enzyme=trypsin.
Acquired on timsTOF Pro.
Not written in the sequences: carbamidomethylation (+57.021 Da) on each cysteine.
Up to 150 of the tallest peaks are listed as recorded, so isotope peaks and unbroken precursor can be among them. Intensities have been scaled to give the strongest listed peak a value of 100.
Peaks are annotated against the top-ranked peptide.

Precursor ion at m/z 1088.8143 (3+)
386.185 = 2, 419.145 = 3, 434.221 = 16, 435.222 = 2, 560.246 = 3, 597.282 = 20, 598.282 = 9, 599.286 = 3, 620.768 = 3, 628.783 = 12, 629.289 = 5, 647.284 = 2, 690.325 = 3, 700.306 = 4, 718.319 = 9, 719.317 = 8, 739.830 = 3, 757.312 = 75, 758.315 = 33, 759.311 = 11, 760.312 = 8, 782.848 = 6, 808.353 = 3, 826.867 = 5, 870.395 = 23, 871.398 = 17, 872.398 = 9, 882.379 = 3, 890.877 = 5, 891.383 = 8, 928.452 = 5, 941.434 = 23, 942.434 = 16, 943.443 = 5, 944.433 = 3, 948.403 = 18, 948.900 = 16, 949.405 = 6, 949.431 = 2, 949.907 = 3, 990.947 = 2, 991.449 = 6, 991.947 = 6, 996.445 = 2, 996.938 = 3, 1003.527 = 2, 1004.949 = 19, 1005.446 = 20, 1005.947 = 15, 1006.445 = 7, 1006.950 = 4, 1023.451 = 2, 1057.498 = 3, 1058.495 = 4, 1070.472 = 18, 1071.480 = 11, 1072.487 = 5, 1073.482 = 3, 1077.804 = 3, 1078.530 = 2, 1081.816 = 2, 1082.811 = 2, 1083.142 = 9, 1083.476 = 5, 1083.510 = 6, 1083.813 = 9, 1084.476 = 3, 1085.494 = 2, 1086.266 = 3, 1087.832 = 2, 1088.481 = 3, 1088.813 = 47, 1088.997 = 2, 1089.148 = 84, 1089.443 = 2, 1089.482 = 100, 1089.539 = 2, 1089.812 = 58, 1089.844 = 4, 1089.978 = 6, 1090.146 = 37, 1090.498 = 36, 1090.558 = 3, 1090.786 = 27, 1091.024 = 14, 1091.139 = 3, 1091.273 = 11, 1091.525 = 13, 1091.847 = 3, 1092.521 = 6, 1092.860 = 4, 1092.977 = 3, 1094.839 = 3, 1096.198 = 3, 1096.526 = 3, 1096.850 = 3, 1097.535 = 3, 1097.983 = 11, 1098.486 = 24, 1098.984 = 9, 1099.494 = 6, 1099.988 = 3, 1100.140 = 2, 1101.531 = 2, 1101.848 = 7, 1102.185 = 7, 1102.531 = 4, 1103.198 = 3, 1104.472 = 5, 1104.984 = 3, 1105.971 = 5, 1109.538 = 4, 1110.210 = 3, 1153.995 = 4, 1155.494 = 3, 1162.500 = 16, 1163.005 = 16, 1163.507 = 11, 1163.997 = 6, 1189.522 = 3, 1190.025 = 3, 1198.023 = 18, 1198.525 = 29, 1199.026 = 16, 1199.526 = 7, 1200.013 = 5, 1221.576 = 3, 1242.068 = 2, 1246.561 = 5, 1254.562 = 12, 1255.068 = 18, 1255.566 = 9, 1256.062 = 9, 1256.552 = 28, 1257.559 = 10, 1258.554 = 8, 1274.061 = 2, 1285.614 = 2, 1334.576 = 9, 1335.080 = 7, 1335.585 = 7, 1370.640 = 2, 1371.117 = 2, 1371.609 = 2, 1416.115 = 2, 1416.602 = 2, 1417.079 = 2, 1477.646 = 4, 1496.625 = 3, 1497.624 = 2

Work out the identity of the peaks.
m/z 434.22: y3
m/z 597.28: y4
m/z 757.31: y5
m/z 870.40: y6
m/z 941.43: y7
m/z 1070.47: y8
m/z 1256.55: y9
m/z 628.78: y9(2+)
m/z 1104.47: y17(2+)
m/z 1274.06: y20(2+)
m/z 386.19: b3
m/z 560.25: b5
m/z 647.28: b6
m/z 718.32: b7
m/z 928.45: b9
m/z 1057.50: b10
m/z 1477.65: b13
m/z 782.85: b14(2+)
m/z 890.88: b16(2+)
m/z 948.40: b17(2+)
m/z 1004.95: b18(2+)
m/z 1097.98: b19(2+)
m/z 1162.50: b20(2+)
m/z 1198.02: b21(2+)
m/z 1254.56: b22(2+)
m/z 1334.58: b23(2+)
m/z 1416.12: b24(2+)
m/z 700.31: b7-18
m/z 882.38: b16-17(2+)
m/z 1154.00: b20-17(2+)
m/z 1189.52: b21-17(2+)
m/z 690.33: a7
m/z 1082.81: p-18(3+)
m/z 1083.14: p-17(3+)
m/z 1088.81: p(3+)
m/z 435.22: y3 13C
m/z 598.28: y4 13C
m/z 599.29: y4 13C2
m/z 629.29: y9(2+) 13C
m/z 719.32: b7 13C
m/z 758.32: y5 13C
m/z 871.40: y6 13C
m/z 872.40: y6 13C2
m/z 891.38: b16(2+) 13C
m/z 942.43: y7 13C
m/z 943.44: y7 13C2
m/z 948.90: b17(2+) 13C
m/z 949.41: b17(2+) 13C2
m/z 949.91: b17(2+) 13C3
m/z 1005.45: b18(2+) 13C
m/z 1005.95: b18(2+) 13C2
m/z 1006.45: b18(2+) 13C3
m/z 1058.50: b10 13C
m/z 1071.48: y8 13C
m/z 1072.49: y8 13C2
m/z 1073.48: y8 13C3
m/z 1083.48: p-17(3+) 13C
m/z 1083.81: p-17(3+) 13C2
m/z 1089.15: p(3+) 13C
m/z 1089.48: p(3+) 13C2
m/z 1089.81: p(3+) 13C3
m/z 1098.49: b19(2+) 13C
m/z 1098.98: b19(2+) 13C2
m/z 1099.49: b19(2+) 13C3
m/z 1163.01: b20(2+) 13C
m/z 1163.51: b20(2+) 13C2
m/z 1190.03: b21-17(2+) 13C
m/z 1198.53: b21(2+) 13C
m/z 1199.03: b21(2+) 13C2
m/z 1199.53: b21(2+) 13C3
m/z 1255.07: b22(2+) 13C
m/z 1255.57: b22(2+) 13C2
m/z 1256.06: b22(2+) 13C3
m/z 1257.56: y9 13C
m/z 1258.55: y9 13C2
m/z 1335.08: b23(2+) 13C
m/z 1335.59: b23(2+) 13C2

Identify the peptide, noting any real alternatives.
#1 TFHSSSAPLEYEQSSEDIWQ[Deamidated]AICYCVR (99%)

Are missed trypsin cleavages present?
Zero.

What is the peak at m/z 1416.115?
The peak at m/z 1416.115 belongs to b24(2+), i.e. the first 24 residues (TFHSSSAPLEYEQSSEDIWQAICY), charge 2+.

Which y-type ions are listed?
y3, y4, y5, y6, y7, y8, y9, y17 and y20.